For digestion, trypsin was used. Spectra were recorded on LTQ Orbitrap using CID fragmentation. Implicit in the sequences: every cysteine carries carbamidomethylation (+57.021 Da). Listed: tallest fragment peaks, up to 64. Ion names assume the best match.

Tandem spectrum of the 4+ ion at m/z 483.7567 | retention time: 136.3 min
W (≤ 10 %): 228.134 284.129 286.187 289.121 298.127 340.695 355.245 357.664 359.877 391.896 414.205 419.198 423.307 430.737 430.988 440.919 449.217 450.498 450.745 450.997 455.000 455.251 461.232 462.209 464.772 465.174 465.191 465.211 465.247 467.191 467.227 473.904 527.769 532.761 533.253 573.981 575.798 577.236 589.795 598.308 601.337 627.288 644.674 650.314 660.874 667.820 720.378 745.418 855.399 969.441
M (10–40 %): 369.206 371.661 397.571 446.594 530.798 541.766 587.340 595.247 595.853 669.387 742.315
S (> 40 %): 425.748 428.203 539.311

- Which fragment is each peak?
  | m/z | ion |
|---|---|
| 228.134 | LN internal |
| 289.121 | b6-H2O 2+ |
| 298.127 | b6 2+ |
| 340.695 | y5 2+ |
| 359.877 | y9 3+ |
| 369.206 | y6 2+ |
| 371.661 | b7 2+ |
| 397.571 | y10 3+ |
| 419.198 | b8-H2O 2+ |
| 425.748 | y7 2+ |
| 428.203 | b8 2+ |
| 430.737 | y15 4+ |
| 430.988 | y15 4+ iso1 |
| 446.594 | y11 3+ |
| 455.000 | y16 4+ |
| 455.251 | y16 4+ iso1 |
| 530.798 | y9-NH3 2+ |
| 532.761 | b10-H2O 2+ |
| 533.253 | b10-NH3 2+ |
| 539.311 | y9 2+ |
| 541.766 | b10 2+ |
| 573.981 | y15 3+ |
| 577.236 | b6-H2O |
| 587.340 | y10-NH3 2+ |
| 589.795 | b11-NH3 2+ |
| 595.247 | b6 |
| 595.853 | y10 2+ |
| 598.308 | b11 2+ |
| 627.288 | PHSSAF internal |
| 644.674 | prec 3+ |
| 660.874 | y11-NH3 2+ |
| 669.387 | y11 2+ |
| 720.378 | y6-NH3 |
| 742.315 | b7 |
| 855.399 | b8 |
| 969.441 | b9 |

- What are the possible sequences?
  DPHSSAFLNLIGYVSRR, very high